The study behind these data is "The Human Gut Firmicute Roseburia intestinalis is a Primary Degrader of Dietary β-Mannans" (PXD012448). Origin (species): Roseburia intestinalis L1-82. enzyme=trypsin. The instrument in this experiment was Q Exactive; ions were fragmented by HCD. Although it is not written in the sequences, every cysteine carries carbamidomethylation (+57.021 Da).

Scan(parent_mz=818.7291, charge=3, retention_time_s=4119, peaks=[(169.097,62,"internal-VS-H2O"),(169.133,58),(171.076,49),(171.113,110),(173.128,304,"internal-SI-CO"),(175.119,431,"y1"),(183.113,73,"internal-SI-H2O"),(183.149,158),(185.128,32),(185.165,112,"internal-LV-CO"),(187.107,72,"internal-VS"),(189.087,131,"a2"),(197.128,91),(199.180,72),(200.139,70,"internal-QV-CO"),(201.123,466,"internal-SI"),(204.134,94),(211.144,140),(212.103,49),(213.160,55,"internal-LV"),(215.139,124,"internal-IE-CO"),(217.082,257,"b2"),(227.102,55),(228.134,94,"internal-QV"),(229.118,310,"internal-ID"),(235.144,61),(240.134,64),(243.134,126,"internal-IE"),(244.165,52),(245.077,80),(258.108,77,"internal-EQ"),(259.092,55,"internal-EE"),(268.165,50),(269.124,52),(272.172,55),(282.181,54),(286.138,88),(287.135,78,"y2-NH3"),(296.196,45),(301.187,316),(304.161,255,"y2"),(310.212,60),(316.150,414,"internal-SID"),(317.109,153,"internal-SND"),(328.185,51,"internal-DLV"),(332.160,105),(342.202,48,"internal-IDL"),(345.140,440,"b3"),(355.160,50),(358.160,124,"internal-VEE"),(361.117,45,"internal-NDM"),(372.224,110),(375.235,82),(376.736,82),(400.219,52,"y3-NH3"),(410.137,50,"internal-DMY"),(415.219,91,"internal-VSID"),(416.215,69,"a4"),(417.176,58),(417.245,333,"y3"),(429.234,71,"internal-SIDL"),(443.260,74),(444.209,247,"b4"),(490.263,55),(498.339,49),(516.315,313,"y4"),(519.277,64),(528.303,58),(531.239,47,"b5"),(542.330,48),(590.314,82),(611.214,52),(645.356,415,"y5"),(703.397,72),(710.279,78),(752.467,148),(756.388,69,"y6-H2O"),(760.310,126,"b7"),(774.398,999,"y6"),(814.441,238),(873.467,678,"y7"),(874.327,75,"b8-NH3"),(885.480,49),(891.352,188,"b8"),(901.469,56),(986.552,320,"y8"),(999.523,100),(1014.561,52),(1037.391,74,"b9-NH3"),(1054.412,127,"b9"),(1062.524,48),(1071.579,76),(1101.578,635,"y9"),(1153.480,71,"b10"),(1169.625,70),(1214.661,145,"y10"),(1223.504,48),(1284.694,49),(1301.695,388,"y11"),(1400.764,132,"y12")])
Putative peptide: SEQVSNDMYVSIDLVEEVIER
Confidence in the match: very strong
Calculated mass: 2453.1632 Da | Share of listed intensity explained: 72% | Bond coverage: 18 of 20 | Protein match: Ribosome hibernation promoting factor (raiA, C7G8P2) | Location: 63-83 | Precursor neutral mass: 2453.165 Da | Order not shown by the fragments: S1-E2, N6-D7